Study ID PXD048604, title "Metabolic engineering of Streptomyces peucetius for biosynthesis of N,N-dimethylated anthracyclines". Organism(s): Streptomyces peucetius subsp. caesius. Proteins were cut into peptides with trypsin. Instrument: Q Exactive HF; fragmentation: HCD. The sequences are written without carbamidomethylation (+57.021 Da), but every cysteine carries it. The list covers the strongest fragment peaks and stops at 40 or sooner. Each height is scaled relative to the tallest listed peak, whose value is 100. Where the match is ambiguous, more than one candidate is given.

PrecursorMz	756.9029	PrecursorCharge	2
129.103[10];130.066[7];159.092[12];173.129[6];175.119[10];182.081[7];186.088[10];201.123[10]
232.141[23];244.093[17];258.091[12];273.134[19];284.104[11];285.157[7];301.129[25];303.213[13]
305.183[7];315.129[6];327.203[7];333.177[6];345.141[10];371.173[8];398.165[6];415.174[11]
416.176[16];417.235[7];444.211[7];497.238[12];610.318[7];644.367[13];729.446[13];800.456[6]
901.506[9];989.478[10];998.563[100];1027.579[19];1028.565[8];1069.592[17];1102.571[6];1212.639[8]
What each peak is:
a2 173.129
y1 175.119
b2 201.123
y2 232.141
internal DQ 244.093
internal DQA 315.129
internal TDQ 345.141
internal TDQA 416.176
b4 444.211
b5-H2O 497.238
y6 644.367
y8 800.456
y9 901.506
y10 998.563
y11 1069.592
Leading candidate: VTDQAPTGVALLDGR
Chance of being right: 0.99
Modifications: none
Mass error: -2.1 ppm
Protein's organism: Streptomyces peucetius